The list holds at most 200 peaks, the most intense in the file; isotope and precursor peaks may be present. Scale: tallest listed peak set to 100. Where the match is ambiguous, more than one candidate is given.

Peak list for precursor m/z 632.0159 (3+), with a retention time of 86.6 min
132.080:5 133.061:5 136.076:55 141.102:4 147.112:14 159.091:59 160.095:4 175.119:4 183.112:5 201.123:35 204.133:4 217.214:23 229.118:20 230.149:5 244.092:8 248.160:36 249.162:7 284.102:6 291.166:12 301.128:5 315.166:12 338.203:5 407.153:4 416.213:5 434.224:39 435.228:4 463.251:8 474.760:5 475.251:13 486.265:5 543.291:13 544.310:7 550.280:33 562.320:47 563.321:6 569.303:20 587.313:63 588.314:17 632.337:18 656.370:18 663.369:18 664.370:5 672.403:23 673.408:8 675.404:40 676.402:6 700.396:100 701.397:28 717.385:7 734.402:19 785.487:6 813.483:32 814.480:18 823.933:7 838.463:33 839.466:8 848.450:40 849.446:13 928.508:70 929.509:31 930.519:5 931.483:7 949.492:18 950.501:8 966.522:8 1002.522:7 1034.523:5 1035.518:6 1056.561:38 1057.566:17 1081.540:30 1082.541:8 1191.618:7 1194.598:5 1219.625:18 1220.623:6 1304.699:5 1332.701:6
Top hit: DRLTTILDQYIKGETK (0.99)
Theoretical neutral mass: 1893.0207 Da
Matched intensity: 73%
Cleavages seen: 11 of 15
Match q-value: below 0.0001
Order not fixed by the main ion series: D1-T4, G13-E14
Peak annotations: 147.112 y1 +K, 248.160 y2 +T, 434.224 y4 +GE, 562.320 y5 +K, 675.404 y6 +I, 338.203 y6²⁺, 838.463 y7 +Y, 966.522 y8 +Q, 1081.540 y9 +D, 486.265 b4, 587.313 b5 +T, 700.396 b6 +I, 813.483 b7 +L, 928.508 b8 +D, 1056.561 b9 +Q, 1219.625 b10 +Y, 1332.701 b11 +I, 823.933 b14²⁺ +KGE, 230.149 y2-H2O, 416.213 y4-H2O, 544.310 y5-H2O, 949.492 y8-NH3, 474.760 y8-H2O²⁺, 475.251 y8-NH3²⁺, 569.303 b5-H2O, 672.403 a6, 785.487 a7, 201.123 LD-CO internal, 229.118 LD internal, 244.092 DQ internal, 315.166 KGE internal, 407.153 DQY internal, 136.076 Y immonium, 249.162 y2 M+1, 435.228 y4 M+1, 563.321 y5 M+1, 588.314 b5 M+1, 673.408 a6 M+1, 676.402 y6 M+1, 701.397 b6 M+1, 814.480 b7 M+1, 839.466 y7 M+1, 929.509 b8 M+1, 930.519 b8 M+2, 950.501 y8-NH3 M+1, 1057.566 b9 M+1, 1082.541 y9 M+1, 1220.623 b10 M+1

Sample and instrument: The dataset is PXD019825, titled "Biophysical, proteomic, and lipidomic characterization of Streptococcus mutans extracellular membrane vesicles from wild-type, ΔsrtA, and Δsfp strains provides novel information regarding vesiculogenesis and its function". In terms of species, the sample is from Streptococcus mutans serotype C. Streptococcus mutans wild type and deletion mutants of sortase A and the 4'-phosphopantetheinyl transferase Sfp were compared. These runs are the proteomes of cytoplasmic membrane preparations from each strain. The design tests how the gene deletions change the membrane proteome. Digest: trypsin. Data were collected on Q Exactive HF.